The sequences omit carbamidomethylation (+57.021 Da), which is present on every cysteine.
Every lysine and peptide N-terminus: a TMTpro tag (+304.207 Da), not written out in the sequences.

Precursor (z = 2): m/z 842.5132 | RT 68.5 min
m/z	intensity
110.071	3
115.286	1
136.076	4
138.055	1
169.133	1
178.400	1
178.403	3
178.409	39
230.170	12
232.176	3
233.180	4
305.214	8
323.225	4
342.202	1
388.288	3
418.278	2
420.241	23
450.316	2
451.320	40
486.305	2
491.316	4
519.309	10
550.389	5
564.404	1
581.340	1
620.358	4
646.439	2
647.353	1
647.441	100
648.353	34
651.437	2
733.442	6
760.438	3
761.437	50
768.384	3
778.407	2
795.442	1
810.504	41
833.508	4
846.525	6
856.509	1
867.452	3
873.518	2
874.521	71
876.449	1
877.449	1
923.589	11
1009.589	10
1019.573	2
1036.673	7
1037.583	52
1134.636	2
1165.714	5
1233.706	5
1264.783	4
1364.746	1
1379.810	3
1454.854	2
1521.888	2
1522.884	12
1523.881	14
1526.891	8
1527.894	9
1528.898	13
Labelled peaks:
451.320 y1
550.389 y2
647.441 y3
810.504 y4
923.589 y5
1036.673 y6
1165.714 y7
1264.783 y8
420.241 b1
519.309 b2
648.353 b3
761.437 b4
874.521 b5
1037.583 b6
1134.636 b7
1233.706 b8
856.509 b5-H2O
1019.573 b6-H2O
491.316 a2
620.358 a3
733.442 a4
846.525 a5
1009.589 a6
833.508 p-H2O^2
342.202 VEL internal
136.076 Imm-Y
305.214 intact tag
First choice: DVELLYPVK [secure]
Error: +0.9 ppm
Explained intensity: 75%
Protein match: Epoxide hydrolase 1 (EPHX1, P07099)
Organism: Homo sapiens
Measured neutral mass: 1683.012 Da

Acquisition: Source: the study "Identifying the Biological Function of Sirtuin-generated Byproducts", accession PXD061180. The sample is from Homo sapiens. Conditions of this sample: strain: HCT116; material: cell lysate; extract: soluble fraction after 48-58 °C heat gradient; multiplexed treatments: water control, O-acetyl-ADP-ribose, ADP-ribose, nicotinamide, NAD, AMP (1 mM each). Proteins were cut into peptides with trypsin. Acquisition: HCD on Orbitrap Fusion Lumos.